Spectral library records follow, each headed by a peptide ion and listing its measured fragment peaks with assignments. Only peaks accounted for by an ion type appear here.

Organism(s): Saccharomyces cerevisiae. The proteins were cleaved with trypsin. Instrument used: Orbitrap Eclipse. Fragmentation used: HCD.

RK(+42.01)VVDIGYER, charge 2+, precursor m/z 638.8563
126.091 52 immonium K(ac)-NH3 | 136.076 26 immonium Y | 143.118 5 immonium K(ac) | 157.109 8 y1-H2O | 158.093 5 y1-NH3
175.119 52 y1 | 525.352 6 b4 | 620.307 7 y5-NH3 | 623.353 12 b5-NH3 | 629.850 6 parent-H2O^2+
630.342 100 parent-NH3^2+ | 753.464 6 b6 | 810.485 21 b7 | 851.429 10 y7 | 950.497 10 y8
973.554 13 b8 | 1074.598 13 a9 | 1102.590 23 b9 | 1120.599 18 y9
Estimated probability: 0.99

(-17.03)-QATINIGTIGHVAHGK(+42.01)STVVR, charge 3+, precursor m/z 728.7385
175.119 11 y1 | 183.113 2 TV-H2O internal | 187.144 11 TI-CO internal | 195.088 3 GH internal | 200.140 9 IN-CO internal
201.124 4 TV internal | 215.140 4 TI internal | 228.135 16 IN internal | 256.130 3 a3 | 284.125 6 b3
294.157 3 GHV internal | 329.182 11 TIN internal | 341.219 2 INI internal | 365.194 2 HGK(+42.01) internal | 369.214 26 a4
379.198 14 b4-H2O | 397.209 22 b4 | 463.265 4 y8^2+ | 483.258 2 a5 | 493.241 4 b5-H2O
511.252 16 b5 | 561.336 5 y5 | 616.848 10 y11^2+ | 624.336 15 b6 | 645.358 26 y12^2+
701.900 15 y13^2+ | 723.060 4 parent-NH3^3+ | 723.396 6 parent-NH3^3+ iso1 | 731.439 3 y6 | 743.417 7 y14-H2O^2+
752.424 14 y14^2+ | 752.926 16 y14^2+ iso1 | 771.929 18 y15-H2O^2+ | 780.935 100 y15^2+ | 788.464 21 y7
828.471 4 y16-H2O^2+ | 837.477 34 y16^2+ | 885.494 5 y17-H2O^2+ | 885.989 13 y17-NH3^2+ | 894.498 43 y17^2+
925.523 23 y8 | 951.041 3 y18^2+ | 996.560 39 y9 | 1095.629 17 y10 | 1232.685 3 y11
1289.711 8 y12
Estimated probability: 0.99